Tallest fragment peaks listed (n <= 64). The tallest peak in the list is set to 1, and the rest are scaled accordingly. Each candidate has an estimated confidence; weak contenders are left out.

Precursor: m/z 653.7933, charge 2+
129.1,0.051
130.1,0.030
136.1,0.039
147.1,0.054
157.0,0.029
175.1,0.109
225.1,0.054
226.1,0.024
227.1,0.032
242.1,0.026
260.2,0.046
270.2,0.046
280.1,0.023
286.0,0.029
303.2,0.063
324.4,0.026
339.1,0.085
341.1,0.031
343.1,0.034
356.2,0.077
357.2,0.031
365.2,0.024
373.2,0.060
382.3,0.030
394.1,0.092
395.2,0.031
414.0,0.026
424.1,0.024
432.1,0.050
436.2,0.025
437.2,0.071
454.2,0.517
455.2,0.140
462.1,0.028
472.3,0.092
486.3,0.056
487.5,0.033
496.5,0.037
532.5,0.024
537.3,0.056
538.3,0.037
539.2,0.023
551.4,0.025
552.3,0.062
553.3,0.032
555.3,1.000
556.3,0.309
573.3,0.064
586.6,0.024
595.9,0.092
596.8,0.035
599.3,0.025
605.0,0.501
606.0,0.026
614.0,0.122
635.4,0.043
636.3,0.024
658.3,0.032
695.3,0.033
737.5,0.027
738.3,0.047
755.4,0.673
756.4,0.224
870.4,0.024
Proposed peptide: RLS(+79.97)DPPEEAGR
Posterior probability: 99%
Runners-up: nothing close
Modifications: phosphorylation on S3
Molecular formula: C50H84N17O22P
Intensity explained: 46%
Bond coverage: 6 of 10
Protein match: COX assembly mitochondrial protein 2 homolog (Cmc2, Q8K199)
Precursor neutral mass: 1305.572 Da
Residues the ladder does not order: R1-L2, P6-E8, A9-G10
Fragment matches: a1 (129.1) | y1 (175.1) | a2 (242.1) | b2 (270.2) | y3 (303.2) | b3-H3PO4 (339.1) | b3 (437.2) | b4-H3PO4 (454.2) | b4-H3PO4 M+1 (455.2) | b5-H3PO4 (551.4) | b4 (552.3) | precursor-H3PO4(2+) (605.0) | y6 (658.3) | y7-NH3 (738.3) | y7 (755.4) | y7 M+1 (756.4) | y8 (870.4)

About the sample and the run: organism=Mus musculus. The instrument used was Orbitrap Fusion Lumos. Fragment m/z values are accurate only to about 0.5.